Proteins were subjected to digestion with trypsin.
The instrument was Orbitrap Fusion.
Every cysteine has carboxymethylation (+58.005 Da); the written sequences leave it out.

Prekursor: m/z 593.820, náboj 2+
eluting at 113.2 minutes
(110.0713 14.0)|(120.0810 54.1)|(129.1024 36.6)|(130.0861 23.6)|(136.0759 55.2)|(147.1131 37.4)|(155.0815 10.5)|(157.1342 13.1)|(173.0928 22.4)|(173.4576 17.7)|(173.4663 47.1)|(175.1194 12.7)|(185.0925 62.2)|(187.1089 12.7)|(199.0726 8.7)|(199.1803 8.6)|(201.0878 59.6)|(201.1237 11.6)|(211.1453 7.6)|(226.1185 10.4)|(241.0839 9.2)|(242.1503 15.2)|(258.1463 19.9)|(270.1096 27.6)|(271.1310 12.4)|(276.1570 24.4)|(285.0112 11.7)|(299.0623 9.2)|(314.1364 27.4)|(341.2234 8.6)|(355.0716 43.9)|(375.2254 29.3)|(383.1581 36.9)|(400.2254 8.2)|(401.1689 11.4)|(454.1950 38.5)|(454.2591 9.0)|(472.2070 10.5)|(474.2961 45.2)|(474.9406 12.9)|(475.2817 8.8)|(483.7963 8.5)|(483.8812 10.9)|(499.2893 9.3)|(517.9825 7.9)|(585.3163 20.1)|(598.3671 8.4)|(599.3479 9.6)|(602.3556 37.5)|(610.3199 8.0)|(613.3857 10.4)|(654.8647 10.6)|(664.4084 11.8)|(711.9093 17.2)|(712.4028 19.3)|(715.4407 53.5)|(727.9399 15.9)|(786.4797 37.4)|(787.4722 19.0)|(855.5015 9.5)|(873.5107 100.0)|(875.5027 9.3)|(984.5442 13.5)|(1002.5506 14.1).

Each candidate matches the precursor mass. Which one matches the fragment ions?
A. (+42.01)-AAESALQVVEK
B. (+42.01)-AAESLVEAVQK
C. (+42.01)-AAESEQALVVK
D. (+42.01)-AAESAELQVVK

Answer: A

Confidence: 0.99
Ion assignments: 873.5107 (y8), 185.0925 (b2), 201.0878 (AE internal), 715.4407 (y6), 474.2961 (y4), 454.1950 (b5-H2O), 602.3556 (y5), 147.1131 (y1), 786.4797 (y7), 383.1581 (b4-H2O), 129.1024 (y1-H2O), 375.2254 (y3), 314.1364 (b3), 276.1570 (y2), 130.0861 (y1-NH3), 173.0928 (AE-CO internal), 585.3163 (parent-NH3^2+), 258.1463 (y2-H2O), 242.1503 (LQ internal), 1002.5506 (y9), 984.5442 (y9-H2O), 401.1689 (b4), 472.2070 (b5), 855.5015 (y8-H2O)